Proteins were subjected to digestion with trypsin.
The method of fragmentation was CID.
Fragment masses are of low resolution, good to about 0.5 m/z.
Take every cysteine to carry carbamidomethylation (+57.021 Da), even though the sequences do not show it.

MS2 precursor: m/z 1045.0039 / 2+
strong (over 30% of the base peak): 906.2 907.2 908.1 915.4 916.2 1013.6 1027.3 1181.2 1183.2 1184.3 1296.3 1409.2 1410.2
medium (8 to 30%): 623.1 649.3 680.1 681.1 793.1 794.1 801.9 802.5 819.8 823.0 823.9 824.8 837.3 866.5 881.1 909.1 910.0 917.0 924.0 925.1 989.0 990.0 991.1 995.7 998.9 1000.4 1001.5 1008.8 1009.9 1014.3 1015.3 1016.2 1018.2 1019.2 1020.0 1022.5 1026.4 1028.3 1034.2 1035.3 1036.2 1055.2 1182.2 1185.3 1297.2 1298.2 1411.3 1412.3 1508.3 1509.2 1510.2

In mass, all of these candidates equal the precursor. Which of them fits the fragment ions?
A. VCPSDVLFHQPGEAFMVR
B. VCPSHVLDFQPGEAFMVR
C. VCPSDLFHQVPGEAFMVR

Result: B, VCPSHVLDFQPGEAFMVR.

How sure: secure, 99%
What each peak is: 623.1 is y5, 680.1 is b6, 681.1 is b6 iso1, 793.1 is b7, 906.2 is y8, 907.2 is y8 iso1, 908.1 is b8, 909.1 is b8 iso1, 915.4 is y16++, 1034.2 is y9, 1035.3 is y9 iso1, 1055.2 is b9, 1181.2 is y10, 1182.2 is y10 iso1, 1183.2 is b10, 1184.3 is b10 iso1, 1296.3 is y11, 1297.2 is y11 iso1, 1409.2 is y12